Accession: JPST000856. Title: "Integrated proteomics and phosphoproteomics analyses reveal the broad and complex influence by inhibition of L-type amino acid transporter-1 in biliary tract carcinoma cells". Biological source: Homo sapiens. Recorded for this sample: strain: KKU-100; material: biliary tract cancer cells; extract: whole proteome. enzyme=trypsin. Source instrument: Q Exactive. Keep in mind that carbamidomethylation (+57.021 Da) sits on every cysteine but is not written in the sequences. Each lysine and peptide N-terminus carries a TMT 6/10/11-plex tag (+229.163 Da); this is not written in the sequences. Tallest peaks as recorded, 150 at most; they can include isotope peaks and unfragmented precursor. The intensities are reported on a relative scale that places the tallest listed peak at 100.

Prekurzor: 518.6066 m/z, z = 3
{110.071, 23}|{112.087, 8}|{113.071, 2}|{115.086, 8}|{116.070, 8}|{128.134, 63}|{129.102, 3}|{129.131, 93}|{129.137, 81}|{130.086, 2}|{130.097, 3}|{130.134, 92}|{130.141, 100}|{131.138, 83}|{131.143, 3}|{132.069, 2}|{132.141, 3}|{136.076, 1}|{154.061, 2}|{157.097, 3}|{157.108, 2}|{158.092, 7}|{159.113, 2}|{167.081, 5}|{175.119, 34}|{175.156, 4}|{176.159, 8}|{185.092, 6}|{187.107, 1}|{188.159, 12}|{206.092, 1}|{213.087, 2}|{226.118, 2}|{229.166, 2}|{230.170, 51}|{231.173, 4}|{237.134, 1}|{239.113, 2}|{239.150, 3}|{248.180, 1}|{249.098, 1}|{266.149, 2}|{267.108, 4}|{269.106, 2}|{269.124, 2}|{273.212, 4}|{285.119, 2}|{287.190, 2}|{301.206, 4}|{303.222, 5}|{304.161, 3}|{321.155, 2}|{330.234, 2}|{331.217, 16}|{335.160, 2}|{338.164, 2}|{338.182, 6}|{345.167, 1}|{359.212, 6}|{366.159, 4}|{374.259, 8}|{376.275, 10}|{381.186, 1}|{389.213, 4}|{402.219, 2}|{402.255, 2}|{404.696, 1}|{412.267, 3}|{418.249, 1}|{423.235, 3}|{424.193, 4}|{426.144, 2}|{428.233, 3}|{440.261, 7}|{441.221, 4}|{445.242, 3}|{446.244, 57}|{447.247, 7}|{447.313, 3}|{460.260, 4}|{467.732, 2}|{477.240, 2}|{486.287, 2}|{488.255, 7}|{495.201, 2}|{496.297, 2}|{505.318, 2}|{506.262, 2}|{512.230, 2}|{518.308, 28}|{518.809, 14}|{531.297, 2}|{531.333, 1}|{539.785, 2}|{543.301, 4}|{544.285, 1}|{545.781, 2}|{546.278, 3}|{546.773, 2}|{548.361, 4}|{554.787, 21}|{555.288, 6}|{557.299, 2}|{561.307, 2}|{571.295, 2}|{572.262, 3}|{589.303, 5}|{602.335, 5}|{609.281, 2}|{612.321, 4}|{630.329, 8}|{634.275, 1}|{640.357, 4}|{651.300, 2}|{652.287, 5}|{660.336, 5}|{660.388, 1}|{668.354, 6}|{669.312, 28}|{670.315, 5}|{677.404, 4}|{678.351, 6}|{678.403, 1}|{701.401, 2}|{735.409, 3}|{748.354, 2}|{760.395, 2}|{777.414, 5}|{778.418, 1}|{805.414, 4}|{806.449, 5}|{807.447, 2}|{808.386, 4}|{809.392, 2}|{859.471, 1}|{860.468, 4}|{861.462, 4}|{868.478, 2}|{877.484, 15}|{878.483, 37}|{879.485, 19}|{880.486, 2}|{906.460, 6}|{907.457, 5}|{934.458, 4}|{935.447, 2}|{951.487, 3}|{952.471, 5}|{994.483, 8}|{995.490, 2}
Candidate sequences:
#1 TDPSVRPMHER 99%
Modified residues: only the fixed ones | Chemical formula: C62[13C]4H109N20[15N]O20S | Calculated mass: 1552.7983 Da | Mass error: -0.2 ppm | Organism: Homo sapiens | Neutral mass: 1552.798 Da | Stretches of unproven order: V5-R6
Peaks accounted for:
110.071 Imm-H
112.087 Imm-R-NH3
128.134 reporter
129.131 reporter
129.137 reporter
130.134 reporter
130.141 reporter
131.138 reporter
131.143 reporter
132.141 reporter M+1
157.097 PS-CO internal
157.108 y1-H2O+
158.092 y1-NH3+
159.113 SV-CO internal
167.081 PS-H2O internal
175.119 y1+
185.092 PS internal
187.107 SV internal
213.087 DP internal
230.170 tag ion
231.173 tag ion M+1
239.113 HE-CO internal
249.098 HE-H2O internal
267.108 HE internal
269.106 MH internal
303.222 a1+
304.161 y2+
331.217 b1+
335.160 y5++
366.159 PMH internal
404.696 y6-NH3++
418.249 a2+
424.193 y3-NH3+
428.233 b2-H2O+
440.261 PSVR internal
441.221 y3+
446.244 b2+
447.247 b2+ M+1
495.201 PMHE internal
506.262 y8++
543.301 b3+
545.781 y9-H2O++
546.278 y9-NH3++
554.787 y9++
555.288 y9++ M+1
557.299 b8++
572.262 y4+
602.335 a4+
612.321 b4-H2O+
630.329 b4+
651.300 y5-H2O+
652.287 y5-NH3+
668.354 PSVRPM internal
669.312 y5+
670.315 y5+ M+1
808.386 y6-NH3+
809.392 y6-NH3+ M+1
868.478 b6-NH3+
994.483 y8-NH3+
995.490 y8-NH3+ M+1